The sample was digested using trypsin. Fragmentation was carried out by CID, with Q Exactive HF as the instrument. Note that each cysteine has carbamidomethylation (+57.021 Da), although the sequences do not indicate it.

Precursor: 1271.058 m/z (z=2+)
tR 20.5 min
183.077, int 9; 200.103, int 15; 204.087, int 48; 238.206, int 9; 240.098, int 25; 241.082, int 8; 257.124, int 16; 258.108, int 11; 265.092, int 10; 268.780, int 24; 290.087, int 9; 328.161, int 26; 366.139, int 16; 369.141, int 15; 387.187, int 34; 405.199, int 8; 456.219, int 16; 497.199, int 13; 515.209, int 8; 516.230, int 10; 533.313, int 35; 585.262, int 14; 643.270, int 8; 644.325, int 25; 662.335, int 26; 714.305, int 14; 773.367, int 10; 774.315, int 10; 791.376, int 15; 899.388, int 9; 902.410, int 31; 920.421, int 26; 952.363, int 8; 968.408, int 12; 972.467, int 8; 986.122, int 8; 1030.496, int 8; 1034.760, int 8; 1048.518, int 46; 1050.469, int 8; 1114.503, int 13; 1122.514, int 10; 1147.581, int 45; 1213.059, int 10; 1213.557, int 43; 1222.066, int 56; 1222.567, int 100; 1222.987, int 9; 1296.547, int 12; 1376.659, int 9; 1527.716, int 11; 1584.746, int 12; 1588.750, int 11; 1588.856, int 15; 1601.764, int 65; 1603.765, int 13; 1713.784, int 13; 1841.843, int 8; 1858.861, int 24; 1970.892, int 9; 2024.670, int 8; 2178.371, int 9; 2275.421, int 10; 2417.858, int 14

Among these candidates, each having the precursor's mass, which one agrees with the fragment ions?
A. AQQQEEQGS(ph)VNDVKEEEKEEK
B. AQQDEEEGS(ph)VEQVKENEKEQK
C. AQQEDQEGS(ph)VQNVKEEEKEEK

Option A: AQQQEEQGS(ph)VNDVKEEEKEEK.

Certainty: firm
Fragment annotation:
183.077,b2-NH3
200.103,b2
240.098,int(QE-H2O)
257.124,int(QQ)
258.108,int(QE)
328.161,b3
387.187,y3-H2O
405.199,y3
456.219,b4
515.209,int(QQEE)
516.230,int(KEEE)
585.262,b5
644.325,y5-H2O
662.335,y5
714.305,b6
773.367,y6-H2O
791.376,y6
899.388,b8
902.410,y7-H2O
920.421,y7
968.408,b9-H3PO4
1030.496,y8-H2O
1048.518,y8
1122.514,y19-H3PO4++
1147.581,y9
1222.066,parent-H3PO4++
1222.567,parent-H3PO4++ M+1
1296.547,b12-H3PO4
1376.659,y11
1601.764,y14-H3PO4
1858.861,y16-H3PO4